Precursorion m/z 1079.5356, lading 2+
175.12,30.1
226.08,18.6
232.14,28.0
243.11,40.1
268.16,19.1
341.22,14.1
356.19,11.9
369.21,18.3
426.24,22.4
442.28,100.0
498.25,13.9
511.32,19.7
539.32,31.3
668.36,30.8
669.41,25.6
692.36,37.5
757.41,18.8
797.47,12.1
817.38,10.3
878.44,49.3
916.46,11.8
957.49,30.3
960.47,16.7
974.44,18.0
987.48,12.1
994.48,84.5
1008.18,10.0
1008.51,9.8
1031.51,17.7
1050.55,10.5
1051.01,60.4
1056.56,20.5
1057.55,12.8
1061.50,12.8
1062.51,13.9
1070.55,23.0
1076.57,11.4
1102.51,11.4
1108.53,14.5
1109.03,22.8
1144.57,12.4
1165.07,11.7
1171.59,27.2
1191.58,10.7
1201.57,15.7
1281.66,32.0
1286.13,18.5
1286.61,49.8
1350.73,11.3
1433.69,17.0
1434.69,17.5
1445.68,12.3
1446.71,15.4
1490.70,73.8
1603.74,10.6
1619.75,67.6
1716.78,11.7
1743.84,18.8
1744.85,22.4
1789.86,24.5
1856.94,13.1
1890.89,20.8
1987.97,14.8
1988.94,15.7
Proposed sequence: (+57.02)-LPTGIEGFDDVC(+57.02)QGGLPIGR
Match confidence: 0.70
Neutral mass: 2157.057 Da
What each peak is: y1 +R 175.12 | y2 +G 232.14 | y4 +PI 442.28 | y7 +GGL 669.41 | y8 +Q 797.47 | y9 +C(+57.02) 957.49 | y10 +V 1056.56 | y11 +D 1171.59 | y12 +D 1286.61 | y13 +F 1433.69 | y14 +G 1490.70 | y15 +E 1619.75 | y17 +GI 1789.86 | y18 +T 1890.89 | y19 +P 1987.97 | y19++ 994.48 | b2 +(+57.02)-LP 268.16 | b3 +T 369.21 | b4 +G 426.24 | b5 +I 539.32 | b6 +E 668.36 | b9 +GFD 987.48 | b10 +D 1102.51 | b11 +V 1201.57 | b16 1716.78 | a3 341.22 | a5 511.32 | int. QGG 243.11 | int. QGGL 356.19 | int. PTGIE 498.25 | y13 iso1 1434.69

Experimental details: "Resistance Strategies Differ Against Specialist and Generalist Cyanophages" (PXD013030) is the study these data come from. Experimental condition: organism: Synechococcus; treatment: uninfected. For digestion, trypsin was used. Fragmentation by HCD; spectra measured on Q Exactive.